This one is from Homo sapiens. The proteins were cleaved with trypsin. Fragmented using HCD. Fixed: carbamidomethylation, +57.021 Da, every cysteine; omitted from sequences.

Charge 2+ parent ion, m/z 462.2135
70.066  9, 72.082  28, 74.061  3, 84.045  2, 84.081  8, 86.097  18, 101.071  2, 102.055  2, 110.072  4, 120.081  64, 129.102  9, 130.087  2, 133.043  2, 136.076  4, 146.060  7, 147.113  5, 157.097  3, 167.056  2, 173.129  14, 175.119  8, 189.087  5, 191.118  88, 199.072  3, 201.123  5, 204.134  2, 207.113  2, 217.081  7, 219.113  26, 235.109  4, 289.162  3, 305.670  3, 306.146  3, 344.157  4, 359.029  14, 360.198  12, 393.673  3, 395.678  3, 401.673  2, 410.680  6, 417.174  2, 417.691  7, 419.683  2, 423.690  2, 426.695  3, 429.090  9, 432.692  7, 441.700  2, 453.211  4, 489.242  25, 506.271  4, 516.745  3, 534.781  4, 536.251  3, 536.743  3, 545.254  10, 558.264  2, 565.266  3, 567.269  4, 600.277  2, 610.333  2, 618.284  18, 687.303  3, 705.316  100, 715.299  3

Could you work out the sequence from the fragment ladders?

The precursor m/z of 462.2135 at charge 2+ translates to a neutral mass of 922.412 Da.

Beginning at water plus a proton (19.018), read the y ions from the C-terminus:
y1 175.119: +156.101 = R
y2 289.162: +114.043 = N
y3 360.198: +71.036 = A
y4 489.242: +129.044 = E
y5 618.284: +129.042 = E
y6 705.316: +87.032 = S
Going from the last y ion to the whole peptide (MH+): 218.10 = a gap (could be A + F, in either order)

The b ions, taken from the N-terminus, build up from a proton (1.007):
b2 219.113: +218.106 = a gap (could be A + F, in either order)
b3 306.146: +87.033 = S

These singly charged ions give only part of the sequence: [218.106]SEEANR.

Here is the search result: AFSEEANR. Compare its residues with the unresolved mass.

AF accounts for the 218.106 gap (calc. 218.106).
Its calculated mass is 922.414 Da, and the precursor gives 922.412.

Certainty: very high
Assignments: 175.119 (y1), 289.162 (y2), 360.198 (y3), 489.242 (y4), 618.284 (y5), 705.316 (y6), 426.695 (y7^2), 219.113 (b2), 306.146 (b3), 600.277 (y5-H2O), 687.303 (y6-H2O), 344.157 (y6-H2O^2), 417.691 (y7-H2O^2), 417.174 (b4-H2O), 191.118 (a2), 453.211 (prec-H2O^2), 189.087 (SE-CO internal), 199.072 (SE-H2O internal), 207.113 (FS-CO internal), 217.081 (SE internal), 235.109 (FS internal), 84.045 (immonium E-H2O), 102.055 (immonium E), 120.081 (immonium F)